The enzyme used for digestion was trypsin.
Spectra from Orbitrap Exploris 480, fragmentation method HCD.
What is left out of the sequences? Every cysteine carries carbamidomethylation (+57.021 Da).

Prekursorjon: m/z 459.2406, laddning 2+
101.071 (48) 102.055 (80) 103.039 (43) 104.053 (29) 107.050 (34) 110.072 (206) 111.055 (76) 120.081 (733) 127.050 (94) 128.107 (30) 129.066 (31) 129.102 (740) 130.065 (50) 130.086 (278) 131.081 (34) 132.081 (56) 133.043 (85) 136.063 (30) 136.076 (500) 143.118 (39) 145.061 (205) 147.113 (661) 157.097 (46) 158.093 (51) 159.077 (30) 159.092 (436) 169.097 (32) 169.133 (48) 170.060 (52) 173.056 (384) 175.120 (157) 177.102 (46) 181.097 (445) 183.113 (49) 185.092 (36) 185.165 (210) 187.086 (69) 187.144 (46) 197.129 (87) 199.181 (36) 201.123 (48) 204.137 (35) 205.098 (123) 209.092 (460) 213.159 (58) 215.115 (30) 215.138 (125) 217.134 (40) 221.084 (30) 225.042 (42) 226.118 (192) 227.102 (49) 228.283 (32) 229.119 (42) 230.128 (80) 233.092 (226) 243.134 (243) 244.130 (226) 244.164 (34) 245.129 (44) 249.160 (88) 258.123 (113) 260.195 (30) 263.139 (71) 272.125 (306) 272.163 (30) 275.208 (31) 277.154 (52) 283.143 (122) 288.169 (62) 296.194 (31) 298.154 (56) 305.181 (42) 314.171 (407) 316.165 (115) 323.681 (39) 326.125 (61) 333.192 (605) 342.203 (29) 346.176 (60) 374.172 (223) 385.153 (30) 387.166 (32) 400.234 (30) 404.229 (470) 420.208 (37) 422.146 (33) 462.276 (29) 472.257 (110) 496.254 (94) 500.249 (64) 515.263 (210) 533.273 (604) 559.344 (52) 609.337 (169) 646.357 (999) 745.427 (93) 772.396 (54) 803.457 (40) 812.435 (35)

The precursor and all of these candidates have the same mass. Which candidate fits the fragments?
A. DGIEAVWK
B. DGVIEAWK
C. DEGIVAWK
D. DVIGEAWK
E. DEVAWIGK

Answer: B
Matched ions (b and y): 4 for A, 9 for B, 3 for C, 4 for D and 2 for E.

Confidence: near certain
What each peak is: 102.055 (E immonium) | 129.102 (y1-18) | 130.086 (y1-17) | 145.061 (a2) | 147.113 (y1) | 159.092 (W immonium) | 173.056 (b2) | 244.130 (a3) | 272.125 (b3) | 314.171 (int. IEA) | 316.165 (y2-17) | 323.681 (y5(2+)) | 333.192 (y2) | 342.203 (int. VIE) | 387.166 (int. EAW) | 404.229 (y3) | 500.249 (int. IEAW) | 515.263 (y4-18) | 533.273 (y4) | 646.357 (y5) | 745.427 (y6)